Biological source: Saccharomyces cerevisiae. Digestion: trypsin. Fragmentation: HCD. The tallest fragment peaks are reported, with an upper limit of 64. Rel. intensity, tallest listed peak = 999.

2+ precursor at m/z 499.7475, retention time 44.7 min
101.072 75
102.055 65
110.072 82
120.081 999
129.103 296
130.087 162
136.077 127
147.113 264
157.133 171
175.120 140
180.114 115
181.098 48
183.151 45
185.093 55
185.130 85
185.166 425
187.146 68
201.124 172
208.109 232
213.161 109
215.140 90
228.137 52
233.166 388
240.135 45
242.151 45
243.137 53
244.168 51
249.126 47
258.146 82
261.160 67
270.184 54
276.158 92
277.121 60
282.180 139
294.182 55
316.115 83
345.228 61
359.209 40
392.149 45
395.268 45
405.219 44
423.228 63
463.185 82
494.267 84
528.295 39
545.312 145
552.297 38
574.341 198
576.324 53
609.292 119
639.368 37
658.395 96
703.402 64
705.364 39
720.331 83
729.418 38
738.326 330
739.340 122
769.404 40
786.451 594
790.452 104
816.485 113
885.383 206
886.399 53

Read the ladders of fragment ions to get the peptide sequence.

At charge 2+, a precursor m/z of 499.7475 gives a neutral mass of 997.480 Da.

y ladder (C-terminus first), start = water + proton (19.018):
y1 147.113: +128.095 = K
y2 276.158: +129.045 = E
y3 423.228: +147.070 = F
y4 494.267: +71.039 = A
y5 609.292: +115.025 = D
y6 738.326: +129.034 = E
y7 885.383: +147.057 = F
Subtract the last y ion from the whole peptide (MH+): 113.10 = L/I

matched_peptide = LFEDAFEK; calculated_mass = 997.476 Da. Caveat: nothing in these steps tells L from I.

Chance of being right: 99%
Fragment ions: 147.113 y1; 276.158 y2; 423.228 y3; 494.267 y4; 609.292 y5; 738.326 y6; 885.383 y7; 261.160 b2; 129.103 y1-H2O; 130.087 y1-NH3; 258.146 y2-H2O; 405.219 y3-H2O; 720.331 y6-H2O; 233.166 a2; 316.115 internal EDA; 392.149 internal FED; 463.185 internal FEDA; 102.055 imm(E); 120.081 imm(F)